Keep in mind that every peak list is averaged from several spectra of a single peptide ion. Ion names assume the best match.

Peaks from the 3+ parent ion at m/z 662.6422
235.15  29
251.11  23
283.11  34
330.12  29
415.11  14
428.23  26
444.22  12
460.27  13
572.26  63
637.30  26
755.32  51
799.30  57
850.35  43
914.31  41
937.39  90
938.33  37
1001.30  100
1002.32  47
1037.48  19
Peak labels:
y4²⁺	283.11
y6 +YA	799.30
y7 +D	914.31
y8 +S	1001.30
b3 +TDI	330.12
b8²⁺	444.22
b7-H2O or y13-H2O²⁺	755.32
y8+i	1002.32
Candidate: TDIEQSVIVSDYAQM[+15.9949]DR
Reliability: 90%
Other contenders: none found
Modified residues: oxidation on M15
Chemical formula: C82H132N22O33S
Theoretical neutral mass: 1984.9048 Da
Intensity explained: 49%

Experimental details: The sample was prepared from Zea mays. Fragmentation: HCD. Expect fragment mass errors of up to 0.5 m/z.